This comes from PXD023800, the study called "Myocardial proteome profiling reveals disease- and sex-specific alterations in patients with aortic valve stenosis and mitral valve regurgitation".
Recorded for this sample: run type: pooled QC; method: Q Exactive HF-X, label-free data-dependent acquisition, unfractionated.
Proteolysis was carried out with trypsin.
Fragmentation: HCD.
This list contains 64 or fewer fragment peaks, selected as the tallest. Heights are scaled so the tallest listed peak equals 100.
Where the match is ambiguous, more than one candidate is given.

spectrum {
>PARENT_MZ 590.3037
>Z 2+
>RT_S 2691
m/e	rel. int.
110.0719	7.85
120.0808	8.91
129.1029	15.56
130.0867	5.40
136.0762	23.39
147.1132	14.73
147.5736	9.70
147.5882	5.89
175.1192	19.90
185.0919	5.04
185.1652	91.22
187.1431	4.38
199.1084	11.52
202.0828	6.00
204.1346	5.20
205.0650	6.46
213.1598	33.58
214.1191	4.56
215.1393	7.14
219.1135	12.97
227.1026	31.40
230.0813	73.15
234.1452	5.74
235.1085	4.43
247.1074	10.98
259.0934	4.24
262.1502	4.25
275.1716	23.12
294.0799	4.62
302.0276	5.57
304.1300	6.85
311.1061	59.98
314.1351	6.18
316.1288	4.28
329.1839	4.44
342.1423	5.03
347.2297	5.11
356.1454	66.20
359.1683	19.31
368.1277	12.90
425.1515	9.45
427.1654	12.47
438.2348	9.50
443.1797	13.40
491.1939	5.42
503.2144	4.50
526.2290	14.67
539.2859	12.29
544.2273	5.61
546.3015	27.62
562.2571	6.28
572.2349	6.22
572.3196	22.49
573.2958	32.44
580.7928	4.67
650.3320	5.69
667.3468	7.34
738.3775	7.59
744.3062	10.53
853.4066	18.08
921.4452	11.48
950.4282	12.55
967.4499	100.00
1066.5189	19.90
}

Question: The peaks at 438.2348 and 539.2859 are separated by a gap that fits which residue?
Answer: The gap is 101.0511, which matches threonine (T), residue mass 101.0477.

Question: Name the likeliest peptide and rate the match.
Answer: IVNS[+27.9949]AQTGSFK - 0.90

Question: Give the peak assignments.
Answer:
mz,ion
147.11,y1
438.23,y4
539.29,y5
667.35,y6
738.38,y7
853.41,y8
967.45,y9
1066.52,y10
213.16,b2
129.10,y1-H2O
130.09,y1-NH3
950.43,y9-NH3
185.17,a2
120.08,imm(F)

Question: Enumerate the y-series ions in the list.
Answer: y1, y4, y5, y6, y7, y8, y9 and y10.

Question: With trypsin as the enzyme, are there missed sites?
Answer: Count: 0.

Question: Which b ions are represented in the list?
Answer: b2.